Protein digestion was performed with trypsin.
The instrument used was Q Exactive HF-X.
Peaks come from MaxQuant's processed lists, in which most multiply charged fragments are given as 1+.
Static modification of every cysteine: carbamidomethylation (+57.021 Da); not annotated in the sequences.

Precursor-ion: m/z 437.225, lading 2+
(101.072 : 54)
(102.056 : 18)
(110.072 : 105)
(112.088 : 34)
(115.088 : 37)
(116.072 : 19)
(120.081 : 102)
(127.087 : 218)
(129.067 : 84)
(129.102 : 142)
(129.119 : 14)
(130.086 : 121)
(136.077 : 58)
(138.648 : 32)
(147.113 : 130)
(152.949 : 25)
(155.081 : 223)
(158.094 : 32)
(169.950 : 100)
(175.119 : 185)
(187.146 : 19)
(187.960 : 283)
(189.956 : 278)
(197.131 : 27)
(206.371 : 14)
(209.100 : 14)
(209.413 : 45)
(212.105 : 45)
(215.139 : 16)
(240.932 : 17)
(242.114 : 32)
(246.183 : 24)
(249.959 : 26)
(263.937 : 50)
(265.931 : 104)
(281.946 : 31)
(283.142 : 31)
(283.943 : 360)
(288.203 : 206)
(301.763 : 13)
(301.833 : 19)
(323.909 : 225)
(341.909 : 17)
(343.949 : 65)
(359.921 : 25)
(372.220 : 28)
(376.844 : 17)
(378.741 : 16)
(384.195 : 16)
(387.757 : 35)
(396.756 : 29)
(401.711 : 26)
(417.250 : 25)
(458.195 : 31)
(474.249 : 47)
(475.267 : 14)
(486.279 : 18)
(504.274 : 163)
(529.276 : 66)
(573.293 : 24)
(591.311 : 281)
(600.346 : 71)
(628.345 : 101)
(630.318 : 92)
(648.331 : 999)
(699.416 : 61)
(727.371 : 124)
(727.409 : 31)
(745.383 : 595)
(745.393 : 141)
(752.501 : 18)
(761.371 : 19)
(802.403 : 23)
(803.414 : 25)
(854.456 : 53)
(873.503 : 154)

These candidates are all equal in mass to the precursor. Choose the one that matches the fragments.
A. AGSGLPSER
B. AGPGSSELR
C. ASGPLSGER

Answer B: AGPGSSELR.

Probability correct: 99%
Interpreted peaks:
ion	m/z
a2	101.072
imm E	102.056
imm R-NH3	112.088
int GP-CO	127.087
b2	129.067
int GP	155.081
y1-NH3	158.094
y1	175.119
int GPG	212.105
int PGS	242.114
b4	283.142
y2	288.203
y8(2+)	401.711
y3	417.250
y4	504.274
y5-H2O	573.293
y5	591.311
y6-H2O	630.318
y6	648.331
y7-H2O	727.371
y7	745.383
y8	802.403